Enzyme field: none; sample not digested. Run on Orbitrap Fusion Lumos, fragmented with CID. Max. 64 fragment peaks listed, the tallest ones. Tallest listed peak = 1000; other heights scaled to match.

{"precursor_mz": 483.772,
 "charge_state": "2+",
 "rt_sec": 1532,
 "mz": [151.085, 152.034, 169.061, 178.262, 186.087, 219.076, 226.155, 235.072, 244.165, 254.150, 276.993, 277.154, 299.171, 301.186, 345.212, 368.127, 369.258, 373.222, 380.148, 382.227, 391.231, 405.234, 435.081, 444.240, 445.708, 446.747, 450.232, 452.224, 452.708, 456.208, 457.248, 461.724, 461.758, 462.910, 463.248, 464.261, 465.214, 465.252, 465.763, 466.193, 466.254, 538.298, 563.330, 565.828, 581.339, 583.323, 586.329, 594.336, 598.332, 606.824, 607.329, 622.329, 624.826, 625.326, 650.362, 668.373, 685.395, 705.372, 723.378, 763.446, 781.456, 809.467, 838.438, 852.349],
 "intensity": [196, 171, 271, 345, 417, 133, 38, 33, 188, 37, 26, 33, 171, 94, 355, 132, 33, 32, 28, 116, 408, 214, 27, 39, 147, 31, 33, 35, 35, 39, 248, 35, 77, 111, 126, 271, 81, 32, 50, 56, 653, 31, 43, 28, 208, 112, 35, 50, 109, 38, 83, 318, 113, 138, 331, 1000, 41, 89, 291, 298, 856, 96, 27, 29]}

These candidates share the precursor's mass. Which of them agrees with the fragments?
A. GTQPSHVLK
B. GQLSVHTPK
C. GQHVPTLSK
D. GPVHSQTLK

The answer is B. The number of matched b and y ions is 0 for A, 10 for B, 3 for C and 1 for D.

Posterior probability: 99%
Annotated peaks: 668.373 y6, 781.456 y7, 186.087 b2, 391.231 y7^2, 345.212 y3, 650.362 y6-H2O, 622.329 b6, 763.446 y7-H2O, 723.378 b7, 169.061 b2-NH3, 464.261 y4-H2O, 581.339 y5, 244.165 y2, 299.171 b3, 382.227 y7-H2O^2, 705.372 b7-H2O, 594.336 a6, 563.330 y5-H2O, 226.155 y2-H2O, 446.747 y8-NH3^2